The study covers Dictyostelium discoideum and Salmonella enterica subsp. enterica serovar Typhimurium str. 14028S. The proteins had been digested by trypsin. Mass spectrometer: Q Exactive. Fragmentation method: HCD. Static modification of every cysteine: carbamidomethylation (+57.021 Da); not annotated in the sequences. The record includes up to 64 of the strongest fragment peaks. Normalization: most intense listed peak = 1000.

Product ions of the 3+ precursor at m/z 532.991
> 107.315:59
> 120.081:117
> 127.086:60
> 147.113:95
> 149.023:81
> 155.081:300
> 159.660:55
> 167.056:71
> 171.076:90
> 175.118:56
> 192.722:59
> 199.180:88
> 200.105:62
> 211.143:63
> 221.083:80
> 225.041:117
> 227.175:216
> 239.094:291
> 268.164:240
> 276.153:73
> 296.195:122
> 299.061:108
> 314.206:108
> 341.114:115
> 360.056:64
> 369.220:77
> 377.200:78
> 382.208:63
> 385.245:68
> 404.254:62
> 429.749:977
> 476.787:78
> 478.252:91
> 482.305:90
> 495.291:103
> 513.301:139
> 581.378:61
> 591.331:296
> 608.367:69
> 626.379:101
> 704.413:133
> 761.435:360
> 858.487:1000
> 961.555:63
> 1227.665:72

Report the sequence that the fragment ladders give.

The uncharged mass of the precursor at m/z 532.991 (3+) is 1595.951 Da.

y series, C-terminal residue first, counted from water plus a proton (19.018):
y1 147.113: +128.095 = K
y2 276.153: +129.040 = E
y3 377.200: +101.047 = T
y4 478.252: +101.052 = T
y5 591.331: +113.079 = L/I
y6 704.413: +113.082 = L/I
y7 761.435: +57.022 = G
y8 858.487: +97.052 = P
Beyond the last y ion, up to the whole peptide (MH+): 738.47 = unidentified residues

Reading from the N-terminal end, the b series starts at a proton (1.007):
b2 227.175: +226.168 = a mass that would fit L/I + L/I
b 513.301: +286.126 = unidentified residues
b 626.379: +113.078 = L/I

Between the cleavages of b 626.379 and y 858.487, by the precursor mass: 113.10 = L/I

Putting the steps together: [gap 226.168][gap 286.126]LLPGLLTTEK. This is not a full sequence. Leu and Ile weigh the same, so both are written L.

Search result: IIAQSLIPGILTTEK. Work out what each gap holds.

The gap of 226.168 is II, calculated 226.168.
The gap of 286.126 is AQS, calculated 286.128.
Peptide mass: 1595.950 Da (calculated).

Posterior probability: 99%
Ions assigned: internal PG-CO (127.086); y1 (147.113); internal PG (155.081); a2 (199.180); internal IP (211.143); b2 (227.175); internal IPG (268.164); y2 (276.153); internal SLI-H2O (296.195); internal SLI (314.206); y3 (377.200); internal GILT (385.245); y8^2 (429.749); y4 (478.252); b5-H2O (495.291); b5 (513.301); y5 (591.331); b6-H2O (608.367); b6 (626.379); y6 (704.413); y7 (761.435); y8 (858.487)